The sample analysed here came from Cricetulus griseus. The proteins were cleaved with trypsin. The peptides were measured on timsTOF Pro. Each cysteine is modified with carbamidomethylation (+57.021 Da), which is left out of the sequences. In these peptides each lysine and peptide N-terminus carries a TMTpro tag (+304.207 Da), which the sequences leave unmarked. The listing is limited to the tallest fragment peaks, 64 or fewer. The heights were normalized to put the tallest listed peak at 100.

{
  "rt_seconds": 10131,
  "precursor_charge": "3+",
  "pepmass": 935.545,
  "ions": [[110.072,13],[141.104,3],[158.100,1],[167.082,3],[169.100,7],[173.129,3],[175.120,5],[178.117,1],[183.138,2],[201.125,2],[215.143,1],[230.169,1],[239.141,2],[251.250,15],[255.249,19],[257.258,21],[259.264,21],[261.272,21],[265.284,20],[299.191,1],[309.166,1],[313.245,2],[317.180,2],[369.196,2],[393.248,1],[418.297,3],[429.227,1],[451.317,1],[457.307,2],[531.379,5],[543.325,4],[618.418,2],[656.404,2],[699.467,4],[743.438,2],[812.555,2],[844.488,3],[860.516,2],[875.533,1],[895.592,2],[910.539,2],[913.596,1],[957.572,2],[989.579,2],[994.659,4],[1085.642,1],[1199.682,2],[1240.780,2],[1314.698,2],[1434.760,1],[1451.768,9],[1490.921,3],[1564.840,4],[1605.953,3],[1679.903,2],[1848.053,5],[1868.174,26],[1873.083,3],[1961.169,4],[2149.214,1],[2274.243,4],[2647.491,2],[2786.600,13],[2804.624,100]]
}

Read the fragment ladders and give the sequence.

The precursor at m/z 935.545, charge 3+, has a neutral mass of 2803.613 Da.

y series (read from the C-terminus; start 19.018, water plus a proton):
y1 175.120: +156.102 = R
y ion 543.325: +368.205 = a gap (residues unknown)
y ion 656.404: +113.079 = L/I
y ion 743.438: +87.034 = S
y ion 844.488: +101.050 = T
y ion 957.572: +113.084 = L/I
y ion 1085.642: +128.070 = Q
y ion 1199.682: +114.040 = N
y ion 1314.698: +115.016 = D
y ion 1451.768: +137.070 = H
y ion 1564.840: +113.072 = L/I
y ion 2274.243: +709.403 = a gap (residues unknown)
Subtract the last y ion from the whole peptide (MH+): 530.38 = possibly L/I + L/I, after taking off the terminal +304.21

b series, read from the N-terminus, starting from a proton (1.007):
b1 418.297: +417.290 = L/I with the terminal +304.21
b2 531.379: +113.082 = L/I
b4 699.467: +168.088 = a gap consistent with A + P
b5 812.555: +113.088 = L/I
b6 913.596: +101.041 = T
b ion 1240.780: +327.184 = a gap (residues unknown)
b ion 1490.921: +250.141 = a gap consistent with H + L/I
b ion 1605.953: +115.032 = D
b ion 1848.053: +242.100 = a gap consistent with N + Q
b ion 2149.214: +301.161 = a gap (residues unknown)

The steps fix LL<gap 168.088>LT<gap 327.184>LHDNQLTSL<gap 368.205>R, where a mass stands for residues that they leave open. Leu and Ile weigh the same, so both are written L.

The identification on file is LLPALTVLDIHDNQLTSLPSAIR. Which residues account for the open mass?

- PA: calculated 168.090, observed 168.088
- VLD: calculated 327.179, observed 327.184
- PSAI: calculated 368.206, observed 368.205
Calculated mass 2803.613 Da; observed 2803.613 Da.

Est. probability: 99%
Explained peaks: 175.120 [y1]; 543.325 [y5]; 656.404 [y6]; 743.438 [y7]; 844.488 [y8]; 957.572 [y9]; 1085.642 [y10]; 1199.682 [y11]; 1314.698 [y12]; 1451.768 [y13]; 1564.840 [y14]; 2274.243 [y21]; 418.297 [b1]; 531.379 [b2]; 699.467 [b4]; 812.555 [b5]; 913.596 [b6]; 1240.780 [b9]; 1490.921 [b11]; 1605.953 [b12]; 1848.053 [b14]; 1961.169 [b15]; 2149.214 [b17]; 895.592 [b6-18]; 994.659 [b7-18]; 2804.624 [precursor]; 110.072 [Imm-H]